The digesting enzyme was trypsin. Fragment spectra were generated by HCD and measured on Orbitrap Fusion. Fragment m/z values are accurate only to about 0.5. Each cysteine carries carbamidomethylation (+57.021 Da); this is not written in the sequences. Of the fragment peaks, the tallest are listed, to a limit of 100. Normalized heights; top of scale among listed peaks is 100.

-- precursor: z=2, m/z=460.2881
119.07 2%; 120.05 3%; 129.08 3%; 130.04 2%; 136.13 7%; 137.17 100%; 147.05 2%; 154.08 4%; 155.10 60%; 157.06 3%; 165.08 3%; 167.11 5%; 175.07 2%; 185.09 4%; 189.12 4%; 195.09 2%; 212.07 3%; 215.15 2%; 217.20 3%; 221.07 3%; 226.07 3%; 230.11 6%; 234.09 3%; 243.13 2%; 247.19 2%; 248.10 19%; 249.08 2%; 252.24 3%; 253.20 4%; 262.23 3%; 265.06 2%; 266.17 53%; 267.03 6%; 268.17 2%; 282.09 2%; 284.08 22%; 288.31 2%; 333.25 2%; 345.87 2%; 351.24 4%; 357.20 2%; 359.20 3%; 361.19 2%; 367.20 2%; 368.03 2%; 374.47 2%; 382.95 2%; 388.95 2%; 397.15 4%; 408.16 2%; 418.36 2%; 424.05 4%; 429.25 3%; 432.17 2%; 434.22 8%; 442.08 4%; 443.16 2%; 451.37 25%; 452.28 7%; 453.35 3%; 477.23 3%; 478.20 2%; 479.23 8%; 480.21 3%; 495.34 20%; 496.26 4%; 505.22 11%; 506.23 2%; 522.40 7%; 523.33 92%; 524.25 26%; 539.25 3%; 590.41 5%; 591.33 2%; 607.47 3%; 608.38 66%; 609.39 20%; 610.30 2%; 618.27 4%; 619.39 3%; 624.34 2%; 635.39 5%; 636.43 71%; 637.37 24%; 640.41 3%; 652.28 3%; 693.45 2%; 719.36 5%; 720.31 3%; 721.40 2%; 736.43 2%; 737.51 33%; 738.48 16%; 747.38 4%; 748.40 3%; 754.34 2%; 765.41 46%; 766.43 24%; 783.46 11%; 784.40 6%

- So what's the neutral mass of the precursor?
  First m/z − 1.00728, then × 2: 918.562 Da.

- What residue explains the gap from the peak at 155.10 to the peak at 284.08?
  The residue mass of glutamate (E) is 129.04, which matches the gap of 128.98.

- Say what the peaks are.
  155.10 [y1 +K(+8.01)] | 284.08 [y2 +E] | 397.15 [y3 +I] | 640.41 [y6 +ATA] | 351.24 [b3 +R(+10.01)IA] | 523.33 [b5 +TA] | 636.43 [b6 +I] | 765.41 [b7 +E] | 137.17 [y1-H2O] | 266.17 [y2-H2O] | 434.22 [b4-H2O] | 505.22 [b5-H2O] | 747.38 [b7-H2O] | 252.24 [a2] | 495.34 [a5] | 451.37 [parent-H2O 2+] | 524.25 [b5 isotope] | 637.37 [b6 isotope] | 766.43 [b7 isotope]

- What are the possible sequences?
  R(+10.01)IATAIEK(+8.01)
Match confidence: secure